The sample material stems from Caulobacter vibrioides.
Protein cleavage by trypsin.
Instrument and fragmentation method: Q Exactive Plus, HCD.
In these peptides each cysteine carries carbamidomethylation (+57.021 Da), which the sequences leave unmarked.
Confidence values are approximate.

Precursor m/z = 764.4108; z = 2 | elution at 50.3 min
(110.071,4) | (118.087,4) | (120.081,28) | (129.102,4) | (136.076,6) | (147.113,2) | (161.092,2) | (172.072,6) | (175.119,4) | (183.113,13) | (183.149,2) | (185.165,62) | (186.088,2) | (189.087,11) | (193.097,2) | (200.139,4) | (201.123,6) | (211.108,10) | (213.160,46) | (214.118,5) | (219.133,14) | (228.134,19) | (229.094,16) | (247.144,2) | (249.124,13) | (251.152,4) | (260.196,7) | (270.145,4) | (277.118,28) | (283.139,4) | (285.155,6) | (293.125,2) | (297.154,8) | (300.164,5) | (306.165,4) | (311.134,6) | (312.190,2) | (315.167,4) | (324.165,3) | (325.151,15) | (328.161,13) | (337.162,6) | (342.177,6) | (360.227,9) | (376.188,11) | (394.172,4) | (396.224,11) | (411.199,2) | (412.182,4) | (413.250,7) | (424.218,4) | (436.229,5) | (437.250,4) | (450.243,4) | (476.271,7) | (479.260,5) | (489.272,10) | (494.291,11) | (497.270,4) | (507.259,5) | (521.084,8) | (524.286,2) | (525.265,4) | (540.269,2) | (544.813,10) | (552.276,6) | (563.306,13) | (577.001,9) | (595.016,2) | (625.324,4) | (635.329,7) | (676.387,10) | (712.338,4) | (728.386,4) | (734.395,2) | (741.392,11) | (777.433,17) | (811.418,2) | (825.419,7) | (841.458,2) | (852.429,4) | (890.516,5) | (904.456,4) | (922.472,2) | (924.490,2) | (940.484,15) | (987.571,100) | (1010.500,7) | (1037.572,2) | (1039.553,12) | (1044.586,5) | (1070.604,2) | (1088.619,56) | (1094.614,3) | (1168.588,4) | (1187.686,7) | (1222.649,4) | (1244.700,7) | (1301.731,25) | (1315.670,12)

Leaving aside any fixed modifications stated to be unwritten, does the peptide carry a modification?
None to report.

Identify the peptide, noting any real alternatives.
LVFEVAQHLGQSTV
Confidence: 0.99

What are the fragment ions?
118.087 is y1, 219.133 is y2, 306.165 is y3, 741.392 is y7, 940.484 is y9, 1039.553 is y10, 1168.588 is y11, 1315.670 is y12, 213.160 is b2, 360.227 is b3, 489.272 is b4, 924.490 is b8, 1037.572 is b9, 1094.614 is b10, 1222.649 is b11, 201.123 is y2-H2O, 852.429 is y8-NH3, 922.472 is y9-H2O, 185.165 is a2, 337.162 is internal AQH, 376.188 is internal VFE, 436.229 is internal VAQH, 450.243 is internal AQHL, 110.071 is imm. H, 120.081 is imm. F

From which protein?
ATP synthase subunit beta (atpD, Q9A2V9), residues 101 to 114.

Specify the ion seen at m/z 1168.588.
The peak at m/z 1168.588 belongs to y11, i.e. the last 11 residues (EVAQHLGQSTV), charge 1+.

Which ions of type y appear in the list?
y1, y2, y3, y7, y9, y10, y11 and y12.

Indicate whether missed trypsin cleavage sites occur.
No site was missed.